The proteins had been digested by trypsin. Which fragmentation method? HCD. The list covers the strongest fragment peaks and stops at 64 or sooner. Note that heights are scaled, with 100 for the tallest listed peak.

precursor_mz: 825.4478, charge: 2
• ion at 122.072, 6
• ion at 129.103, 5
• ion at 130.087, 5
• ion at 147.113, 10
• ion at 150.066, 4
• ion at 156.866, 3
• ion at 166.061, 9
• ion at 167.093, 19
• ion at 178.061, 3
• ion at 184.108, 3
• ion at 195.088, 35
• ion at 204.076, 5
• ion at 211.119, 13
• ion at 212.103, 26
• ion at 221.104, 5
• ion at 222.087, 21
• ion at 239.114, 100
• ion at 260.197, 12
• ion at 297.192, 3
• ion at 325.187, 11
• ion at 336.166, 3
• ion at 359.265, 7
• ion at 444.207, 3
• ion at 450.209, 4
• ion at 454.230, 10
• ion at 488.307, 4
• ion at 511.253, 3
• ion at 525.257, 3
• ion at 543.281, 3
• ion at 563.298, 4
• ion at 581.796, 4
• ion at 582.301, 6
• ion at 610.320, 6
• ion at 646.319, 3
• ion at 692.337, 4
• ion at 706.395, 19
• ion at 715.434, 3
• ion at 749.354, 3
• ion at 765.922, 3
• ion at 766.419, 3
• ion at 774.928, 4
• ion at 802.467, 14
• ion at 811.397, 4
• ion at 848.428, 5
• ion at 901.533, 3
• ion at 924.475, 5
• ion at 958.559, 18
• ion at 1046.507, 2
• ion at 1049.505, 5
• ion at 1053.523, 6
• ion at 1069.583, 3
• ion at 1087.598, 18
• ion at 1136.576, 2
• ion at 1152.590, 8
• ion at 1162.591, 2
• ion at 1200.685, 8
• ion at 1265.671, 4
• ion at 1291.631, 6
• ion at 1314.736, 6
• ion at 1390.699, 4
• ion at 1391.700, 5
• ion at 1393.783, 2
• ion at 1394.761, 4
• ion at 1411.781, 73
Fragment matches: 129.103 y1-H2O | 130.087 y1-NH3 | 147.113 y1 | 184.108 internal PN-CO | 211.119 a2 | 212.103 internal PN | 221.104 b2-H2O | 239.114 b2 | 260.197 y2 | 325.187 internal PNI | 336.166 b3 | 359.265 y3 | 444.207 internal SNLE | 450.209 b4 | 454.230 internal PNIE | 488.307 y4 | 511.253 internal PNIEG | 525.257 b10(2+) | 563.298 b5 | 581.796 b11(2+) | 610.320 internal PNIEGV | 646.319 b12(2+) | 692.337 b6 | 706.395 y13(2+) | 715.434 y6 | 749.354 b7 | 765.922 y14-H2O(2+) | 766.419 y14-NH3(2+) | 774.928 y14(2+) | 802.467 y7 | 848.428 b8 | 901.533 y8 | 958.559 y9 | 1049.505 b10 | 1069.583 y10-H2O | 1087.598 y10 | 1162.591 b11 | 1200.685 y11 | 1291.631 b12 | 1314.736 y12 | 1390.699 b13 | 1391.700 b13 isotope | 1393.783 y13-H2O | 1394.761 y13-NH3 | 1411.781 y13
Matches:
#1 THPNIEGVSNLEVIK 0.99
Elemental formula: C72H120N20O24
Monoisotopic mass: 1648.8784 Da
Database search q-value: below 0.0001
Precursor neutral mass: 1648.881 Da
Residues the ladder does not order: none